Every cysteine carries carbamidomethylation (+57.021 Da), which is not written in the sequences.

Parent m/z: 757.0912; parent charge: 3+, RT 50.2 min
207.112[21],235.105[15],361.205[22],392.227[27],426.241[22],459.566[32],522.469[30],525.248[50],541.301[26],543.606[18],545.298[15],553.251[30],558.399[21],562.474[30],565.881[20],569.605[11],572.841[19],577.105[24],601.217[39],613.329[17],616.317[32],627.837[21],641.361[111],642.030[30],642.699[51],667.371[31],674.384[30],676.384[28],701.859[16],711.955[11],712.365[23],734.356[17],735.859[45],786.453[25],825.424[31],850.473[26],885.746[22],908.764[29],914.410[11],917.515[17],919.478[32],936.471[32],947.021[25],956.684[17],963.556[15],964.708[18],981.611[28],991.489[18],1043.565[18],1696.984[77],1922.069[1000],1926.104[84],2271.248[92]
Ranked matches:
- AYIPQSLWPAVKEQLIADVK (prob. 0.60)
Measured neutral mass: 2268.252 Da
Assigned peaks:
207.11,a2
235.11,b2
361.21,y3
641.36,y17+++
1696.98,y15
1922.07,y17

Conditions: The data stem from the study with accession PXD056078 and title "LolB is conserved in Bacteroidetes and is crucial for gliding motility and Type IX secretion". Sample organism: Flavobacterium johnsoniae. Proteins were cut into peptides with trypsin. Measured on timsTOF Pro.